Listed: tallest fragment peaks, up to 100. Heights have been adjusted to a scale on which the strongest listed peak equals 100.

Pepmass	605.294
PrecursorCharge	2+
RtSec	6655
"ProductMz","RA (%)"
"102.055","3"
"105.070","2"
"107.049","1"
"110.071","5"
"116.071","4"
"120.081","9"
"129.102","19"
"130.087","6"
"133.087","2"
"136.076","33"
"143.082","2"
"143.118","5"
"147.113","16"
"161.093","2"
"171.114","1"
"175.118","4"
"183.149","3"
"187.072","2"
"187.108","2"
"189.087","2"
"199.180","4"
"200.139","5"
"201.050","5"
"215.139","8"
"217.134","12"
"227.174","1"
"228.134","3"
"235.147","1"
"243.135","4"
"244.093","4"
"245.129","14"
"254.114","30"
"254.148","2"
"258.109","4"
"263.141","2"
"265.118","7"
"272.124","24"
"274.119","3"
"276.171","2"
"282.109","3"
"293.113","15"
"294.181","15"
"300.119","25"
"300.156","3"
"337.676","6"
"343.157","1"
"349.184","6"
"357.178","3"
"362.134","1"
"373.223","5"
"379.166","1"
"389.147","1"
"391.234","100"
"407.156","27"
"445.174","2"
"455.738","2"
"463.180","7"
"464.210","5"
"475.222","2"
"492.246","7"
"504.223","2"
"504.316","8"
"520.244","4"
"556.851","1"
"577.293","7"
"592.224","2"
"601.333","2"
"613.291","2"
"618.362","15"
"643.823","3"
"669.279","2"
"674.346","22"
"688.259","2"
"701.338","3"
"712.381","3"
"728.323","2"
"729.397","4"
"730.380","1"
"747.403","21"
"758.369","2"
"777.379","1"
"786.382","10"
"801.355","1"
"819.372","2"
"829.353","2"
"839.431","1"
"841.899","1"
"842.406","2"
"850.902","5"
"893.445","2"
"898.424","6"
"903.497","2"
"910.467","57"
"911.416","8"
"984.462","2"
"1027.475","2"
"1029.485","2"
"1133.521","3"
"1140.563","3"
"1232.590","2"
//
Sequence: (fo)-DGVYENIPFK (probable, 85%)
PTMs: formylation on the N-terminus | Elemental formula: C56H80N12O18 | Protein's organism: Saccharomyces cerevisiae | Observed mass: 1208.573 Da
Interpreted peaks:
mz,ion
147.113,y1+
294.181,y2+
391.234,y3+
504.316,y4+
618.362,y5+
747.403,y6+
910.467,y7+
455.738,y7++
201.050,b2+
300.119,b3+
463.180,b4+
592.224,b5+
129.102,y1-H2O+
130.087,y1-NH3+
276.171,y2-H2O+
373.223,y3-H2O+
601.333,y5-NH3+
729.397,y6-H2O+
730.380,y6-NH3+
893.445,y7-NH3+
282.109,b3-H2O+
445.174,b4-H2O+
688.259,b6-H2O+
272.124,a3+
200.139,internal NI-CO
217.134,internal PF-CO
228.134,internal NI
244.093,internal EN
245.129,internal PF
263.141,internal VY
265.118,internal YE-CO
293.113,internal YE
357.178,internal ENI
389.147,internal YEN-H2O
407.156,internal YEN
520.244,internal YENI
102.055,imm E
120.081,imm F
136.076,imm Y

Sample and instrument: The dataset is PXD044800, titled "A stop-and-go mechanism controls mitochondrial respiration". This sample is of Saccharomyces cerevisiae origin. The sample: material: mitochondria. Proteins were proteolysed with trypsin. Data acquired on Orbitrap Exploris 480.